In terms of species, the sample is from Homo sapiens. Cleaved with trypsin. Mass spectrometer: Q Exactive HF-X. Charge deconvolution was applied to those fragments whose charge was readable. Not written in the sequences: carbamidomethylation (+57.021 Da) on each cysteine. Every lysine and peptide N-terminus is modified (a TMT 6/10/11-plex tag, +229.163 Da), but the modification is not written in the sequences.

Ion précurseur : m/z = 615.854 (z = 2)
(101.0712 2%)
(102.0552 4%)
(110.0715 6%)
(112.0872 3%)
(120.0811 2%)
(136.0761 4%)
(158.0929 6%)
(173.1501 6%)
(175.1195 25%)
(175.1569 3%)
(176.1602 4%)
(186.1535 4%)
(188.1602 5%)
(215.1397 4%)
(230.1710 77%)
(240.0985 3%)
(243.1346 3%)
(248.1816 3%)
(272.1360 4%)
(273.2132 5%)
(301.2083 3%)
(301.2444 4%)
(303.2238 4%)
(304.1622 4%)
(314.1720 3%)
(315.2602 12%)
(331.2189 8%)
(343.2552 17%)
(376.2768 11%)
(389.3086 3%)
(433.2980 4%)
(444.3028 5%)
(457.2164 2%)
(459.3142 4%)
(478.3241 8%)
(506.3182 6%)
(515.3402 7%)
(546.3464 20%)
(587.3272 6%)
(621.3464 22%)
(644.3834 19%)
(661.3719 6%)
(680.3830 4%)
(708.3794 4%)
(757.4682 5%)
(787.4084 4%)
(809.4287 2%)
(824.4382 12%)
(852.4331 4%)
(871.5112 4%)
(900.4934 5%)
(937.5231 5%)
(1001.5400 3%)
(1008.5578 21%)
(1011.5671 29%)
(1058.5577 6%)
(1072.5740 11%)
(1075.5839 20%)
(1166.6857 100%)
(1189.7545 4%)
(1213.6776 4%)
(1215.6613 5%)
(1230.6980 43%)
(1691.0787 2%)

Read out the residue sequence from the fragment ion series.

Precursor: m/z 615.854; charge: 2+; neutral mass: 1229.693 Da.

y ladder (C-terminus first), start = water + proton (19.018):
y1 175.1195: +156.1017 = R
y ion 587.3272: +412.2077 = an unassigned stretch
y ion 787.4084: +200.0812 = maybe A + E; order not shown
y ion 900.4934: +113.0850 = L/I
From the final y ion to the whole peptide (MH+): 330.21 = T with the terminal +229.16

Here is the b series, read from the N-terminus and starting from a proton (1.007):
b1 331.2189: +330.2116 = T with the terminal +229.16
b2 444.3028: +113.0839 = L/I
b3 515.3402: +71.0374 = A
b4 644.3834: +129.0432 = E
b5 757.4682: +113.0848 = L/I
b6 871.5112: +114.0430 = N
Step from the last b ion to MH+ less water: 341.18 = an unassigned stretch

Joining the ladders at b 871.5112 and y 175.1195: 185.08 = maybe A + N, or G + Q; order not shown

Reading, N- to C-terminus: TLAELN{185.08}R (unresolved stretches are given as masses). L is written for L/I.

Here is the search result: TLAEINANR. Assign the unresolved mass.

AN accounts for the 185.08 gap (calc. 185.080).
Its calculated mass is 1229.693 Da, and the precursor gives 1229.693.

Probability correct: 99%
Peaks accounted for:
- intact tag, 230.17
- parent, 1230.70
- y1, 175.12
- b4, 644.38
- b1, 331.22
- b3, 515.34
- y1-NH3, 158.09
- y5, 587.33
- b2, 444.30
- y8, 900.49
- b5, 757.47
- y7, 787.41
- y2-NH3, 272.14
- E immonium, 102.06
- b6, 871.51
- a1, 303.22
- R-NH3 immonium, 112.09
- y4-NH3, 457.22